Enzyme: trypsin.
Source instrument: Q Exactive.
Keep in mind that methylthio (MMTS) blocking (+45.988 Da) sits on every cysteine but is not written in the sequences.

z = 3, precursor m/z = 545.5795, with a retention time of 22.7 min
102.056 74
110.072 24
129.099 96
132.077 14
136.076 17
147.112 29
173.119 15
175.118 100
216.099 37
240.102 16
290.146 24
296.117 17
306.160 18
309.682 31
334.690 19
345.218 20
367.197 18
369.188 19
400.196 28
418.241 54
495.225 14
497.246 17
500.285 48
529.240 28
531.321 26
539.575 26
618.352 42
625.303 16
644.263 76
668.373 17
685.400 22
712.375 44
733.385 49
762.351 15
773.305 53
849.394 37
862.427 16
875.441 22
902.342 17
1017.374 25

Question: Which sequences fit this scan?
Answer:
1. RQDEDEEDSLKDR, probability 99%

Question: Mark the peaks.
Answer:
102.056  Imm-E
175.118  y1
290.146  y2
309.682  y5²⁺
367.197  y6²⁺
400.196  b3
418.241  y3
529.240  b4
531.321  y4
539.575  precursor-H2O³⁺
618.352  y5
644.263  b5
733.385  y6
773.305  b6
862.427  y7
902.342  b7
1017.374  b8